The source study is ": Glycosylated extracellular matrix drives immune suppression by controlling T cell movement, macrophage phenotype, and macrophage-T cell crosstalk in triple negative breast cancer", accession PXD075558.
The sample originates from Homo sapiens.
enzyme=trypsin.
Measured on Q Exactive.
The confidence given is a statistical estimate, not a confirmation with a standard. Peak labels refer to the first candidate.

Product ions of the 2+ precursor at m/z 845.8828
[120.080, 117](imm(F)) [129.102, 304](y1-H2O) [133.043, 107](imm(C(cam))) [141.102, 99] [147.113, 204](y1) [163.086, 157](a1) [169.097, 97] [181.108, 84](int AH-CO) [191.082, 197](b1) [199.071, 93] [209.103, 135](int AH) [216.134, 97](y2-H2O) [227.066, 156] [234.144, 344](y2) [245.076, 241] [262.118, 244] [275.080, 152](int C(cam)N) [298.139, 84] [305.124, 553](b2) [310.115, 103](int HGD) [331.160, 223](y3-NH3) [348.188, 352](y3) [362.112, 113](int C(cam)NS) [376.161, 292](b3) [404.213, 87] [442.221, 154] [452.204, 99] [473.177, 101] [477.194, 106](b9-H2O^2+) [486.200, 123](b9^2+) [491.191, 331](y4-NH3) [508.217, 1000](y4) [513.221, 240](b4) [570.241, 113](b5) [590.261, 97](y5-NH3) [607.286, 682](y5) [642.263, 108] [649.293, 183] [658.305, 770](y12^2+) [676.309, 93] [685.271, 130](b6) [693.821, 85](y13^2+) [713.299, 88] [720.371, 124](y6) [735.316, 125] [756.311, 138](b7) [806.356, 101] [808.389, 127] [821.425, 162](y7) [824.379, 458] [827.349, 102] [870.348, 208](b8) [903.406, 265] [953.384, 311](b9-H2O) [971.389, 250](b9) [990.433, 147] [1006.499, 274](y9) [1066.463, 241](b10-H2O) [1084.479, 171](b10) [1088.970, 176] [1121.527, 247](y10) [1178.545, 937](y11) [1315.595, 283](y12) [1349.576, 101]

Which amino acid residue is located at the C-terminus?
It is lysine (K).

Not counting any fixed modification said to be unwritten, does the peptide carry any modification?
Yes, this peptide carries carbamylation on the N-terminus and carbamidomethylation on C12.

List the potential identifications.
(carb)-FNAHGDANTIVC(cam)NSK (85%)